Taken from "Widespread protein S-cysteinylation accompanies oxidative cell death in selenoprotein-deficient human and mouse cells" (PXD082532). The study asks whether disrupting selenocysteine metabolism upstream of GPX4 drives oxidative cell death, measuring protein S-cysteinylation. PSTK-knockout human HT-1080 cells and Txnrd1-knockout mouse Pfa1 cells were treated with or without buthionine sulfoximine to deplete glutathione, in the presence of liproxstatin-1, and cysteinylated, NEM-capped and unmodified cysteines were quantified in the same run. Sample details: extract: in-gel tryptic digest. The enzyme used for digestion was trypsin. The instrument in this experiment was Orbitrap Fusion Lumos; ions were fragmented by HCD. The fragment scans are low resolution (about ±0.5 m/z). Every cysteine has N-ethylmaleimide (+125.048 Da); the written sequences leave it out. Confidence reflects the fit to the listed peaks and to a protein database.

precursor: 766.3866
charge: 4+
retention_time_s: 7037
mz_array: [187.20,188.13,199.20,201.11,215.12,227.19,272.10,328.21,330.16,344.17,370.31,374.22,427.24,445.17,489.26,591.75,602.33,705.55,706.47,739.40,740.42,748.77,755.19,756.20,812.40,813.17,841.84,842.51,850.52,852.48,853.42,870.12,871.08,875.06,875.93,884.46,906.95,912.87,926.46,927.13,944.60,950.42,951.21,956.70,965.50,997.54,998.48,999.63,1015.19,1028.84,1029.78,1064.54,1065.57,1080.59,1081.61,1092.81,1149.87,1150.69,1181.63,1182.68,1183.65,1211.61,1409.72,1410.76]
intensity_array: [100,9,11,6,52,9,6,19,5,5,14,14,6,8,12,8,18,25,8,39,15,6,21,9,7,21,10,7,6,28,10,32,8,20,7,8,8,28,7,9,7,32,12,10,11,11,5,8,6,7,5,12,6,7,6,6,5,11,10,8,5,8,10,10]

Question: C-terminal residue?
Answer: It is arginine (R).

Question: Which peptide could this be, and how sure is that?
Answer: TLLIVSHDQGFLDDVCTDIIHLDAQR
Posterior probability: 0.99
Alternatives: nothing close

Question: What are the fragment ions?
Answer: 187.20 (a2); 215.12 (b2); 739.40 (y6); 870.12 (y14 2+); 950.42 (y24 3+); 852.48 (y7); 705.55 (y11 2+); 755.19 (y12 2+); 875.06 (y22 3+); 328.21 (b3); 602.33 (y5); 740.42 (y6 M+1); 374.22 (y3); 370.31 (y6 2+); 1064.54 (b10); 489.26 (y4); 965.50 (y8); 853.42 (y7 M+1); 841.84 (y21 3+); 1409.72 (y11); 1410.76 (y11 M+1); 1181.63 (y10); 1182.68 (y10 M+1); 1211.61 (b11); 926.46 (y15 2+); 812.40 (y13 2+); 1080.59 (y9); 1065.57 (b10 M+1); 1092.81 (y18 2+); 1081.61 (y9 M+1)